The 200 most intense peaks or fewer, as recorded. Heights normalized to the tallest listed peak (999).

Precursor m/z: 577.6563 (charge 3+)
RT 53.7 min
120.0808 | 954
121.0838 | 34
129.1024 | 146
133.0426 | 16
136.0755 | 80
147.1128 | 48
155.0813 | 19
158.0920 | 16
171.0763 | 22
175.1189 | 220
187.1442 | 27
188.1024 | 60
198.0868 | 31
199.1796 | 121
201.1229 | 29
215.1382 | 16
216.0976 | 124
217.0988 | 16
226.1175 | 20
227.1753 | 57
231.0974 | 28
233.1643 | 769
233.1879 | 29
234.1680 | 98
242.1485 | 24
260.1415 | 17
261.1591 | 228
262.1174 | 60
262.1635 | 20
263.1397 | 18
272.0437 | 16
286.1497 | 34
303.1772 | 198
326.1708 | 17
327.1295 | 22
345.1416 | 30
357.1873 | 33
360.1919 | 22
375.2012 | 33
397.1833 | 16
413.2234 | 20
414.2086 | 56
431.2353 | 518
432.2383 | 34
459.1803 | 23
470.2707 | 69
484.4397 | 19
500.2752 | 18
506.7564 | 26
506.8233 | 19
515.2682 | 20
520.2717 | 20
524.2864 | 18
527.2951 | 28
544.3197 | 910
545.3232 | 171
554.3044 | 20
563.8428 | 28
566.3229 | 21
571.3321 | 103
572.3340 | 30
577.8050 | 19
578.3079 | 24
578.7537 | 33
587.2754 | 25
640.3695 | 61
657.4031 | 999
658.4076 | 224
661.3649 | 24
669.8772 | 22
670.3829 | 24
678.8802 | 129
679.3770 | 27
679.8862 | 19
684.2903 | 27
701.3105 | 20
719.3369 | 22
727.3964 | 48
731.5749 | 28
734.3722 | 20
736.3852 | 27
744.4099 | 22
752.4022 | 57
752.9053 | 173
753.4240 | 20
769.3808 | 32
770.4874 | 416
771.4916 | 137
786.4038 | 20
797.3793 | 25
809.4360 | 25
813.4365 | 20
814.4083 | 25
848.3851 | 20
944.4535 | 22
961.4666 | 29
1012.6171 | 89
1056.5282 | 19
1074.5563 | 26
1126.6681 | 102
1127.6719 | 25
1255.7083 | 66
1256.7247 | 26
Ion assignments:
m/z 120.0808: F immonium
m/z 121.0838: F immonium 13C
m/z 158.0920: y1-NH3
m/z 175.1189: y1
m/z 188.1024: int. NT-CO
m/z 198.0868: int. NT-H2O
m/z 199.1796: int. LL-CO
m/z 216.0976: int. NT
m/z 217.0988: int. NT 13C
m/z 227.1753: int. LL
m/z 231.0974: int. TE
m/z 233.1643: a2
m/z 234.1680: a2 13C
m/z 242.1485: int. LQ
m/z 261.1591: b2
m/z 262.1174: int. FN
m/z 262.1635: b2 13C
m/z 286.1497: y2-NH3
m/z 303.1772: y2
m/z 327.1295: int. NTE-H2O
m/z 345.1416: int. NTE
m/z 357.1873: b3-H2O
m/z 375.2012: b3
m/z 413.2234: y3-H2O
m/z 414.2086: y3-NH3
m/z 431.2353: y3
m/z 432.2383: y3 13C
m/z 459.1803: int. NTEN
m/z 470.2707: int. NK[GG]L
m/z 527.2951: y4-NH3
m/z 544.3197: y4
m/z 545.3232: y4 13C
m/z 563.8428: y8++
m/z 587.2754: b5-H2O
m/z 657.4031: y5
m/z 658.4076: y5 13C
m/z 669.8772: y10-H2O++
m/z 670.3829: y10-H2O++ 13C
m/z 678.8802: y10++
m/z 679.3770: y10++ 13C
m/z 719.3369: b6
m/z 727.3964: y11-NH3++
m/z 770.4874: y6
m/z 771.4916: y6 13C
m/z 809.4360: y12++
m/z 944.4535: b7-NH3
m/z 961.4666: b7
m/z 1012.6171: y7
m/z 1074.5563: b8
m/z 1126.6681: y8
m/z 1127.6719: y8 13C
m/z 1255.7083: y9
Match: LFNTENK[GG]LLLQQR
Reliability: confident
Formula: C76H127N23O23; Calculated mass: 1729.9475 Da; Precursor mass error: -0.3 ppm; Explained intensity: 82%; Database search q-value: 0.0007; Protein match: Isopentenyl-diphosphate Delta-isomerase 1 (Idi1, P58044); Taxon: Mus musculus; Order not fixed by the main ion series: none

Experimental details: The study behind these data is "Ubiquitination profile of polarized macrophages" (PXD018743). The sample was obtained from Mus musculus. The sample: material: macrophages; treatment: lipopolysaccharide; extract: K-ε-GG ubiquitin remnant peptide enrichment. Peptides were produced with trypsin as the protease. Data were collected with HCD fragmentation on Q Exactive.